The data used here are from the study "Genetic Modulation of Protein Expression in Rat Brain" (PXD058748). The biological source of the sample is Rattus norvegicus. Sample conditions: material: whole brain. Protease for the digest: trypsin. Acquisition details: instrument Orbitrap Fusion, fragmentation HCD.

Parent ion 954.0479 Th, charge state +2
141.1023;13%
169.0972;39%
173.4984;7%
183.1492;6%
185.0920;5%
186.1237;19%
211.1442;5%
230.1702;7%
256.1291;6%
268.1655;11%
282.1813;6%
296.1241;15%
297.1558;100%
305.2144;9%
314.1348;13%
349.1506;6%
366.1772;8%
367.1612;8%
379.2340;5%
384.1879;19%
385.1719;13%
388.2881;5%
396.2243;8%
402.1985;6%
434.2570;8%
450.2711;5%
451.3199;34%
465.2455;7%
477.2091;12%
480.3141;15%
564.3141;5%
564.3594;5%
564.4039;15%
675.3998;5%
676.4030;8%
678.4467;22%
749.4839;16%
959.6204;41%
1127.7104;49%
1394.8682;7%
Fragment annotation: 451.3199 (y1 +K(tmtpro)), 564.4039 (y2 +L), 678.4467 (y3 +N), 749.4839 (y4 +A), 959.6204 (y6 +PL), 1127.7104 (y8 +PA), 564.3594 (y8^2), 1394.8682 (y11 +PAV), 314.1348 (b3 +(ac)-SSP), 385.1719 (b4 +A), 296.1241 (b3-H2O), 367.1612 (b4-H2O), 141.1023 (PA-CO internal), 169.0972 (PA internal), 183.1492 (PL-CO internal), 185.0920 (SP internal), 211.1442 (PL internal), 256.1291 (SPA internal), 268.1655 (PAV internal), 282.1813 (APL internal), 297.1558 (PAQ internal), 379.2340 (PAPL internal), 384.1879 (SPAQ internal), 396.2243 (QPAV internal), 450.2711 (PAPLA internal), 465.2455 (PAQPA internal), 564.3141 (PAQPAV internal), 305.2144 (intact tag)
Candidate: (ac)-SSPAQPAVPAPLANLK(tmtpro)
Certainty: very strong, 99%
Modifications: acetylation on the N-terminus and a TMTpro tag on K16; Molecular formula: C80[13C]7H144N20[15N]2O25; Monoisotopic mass: 1906.0849 Da; Share of listed intensity explained: 82%; Cleavages seen: 9 of 15; Order taken from the database: S1-P3, P6-V8, P9-A10, P11-L12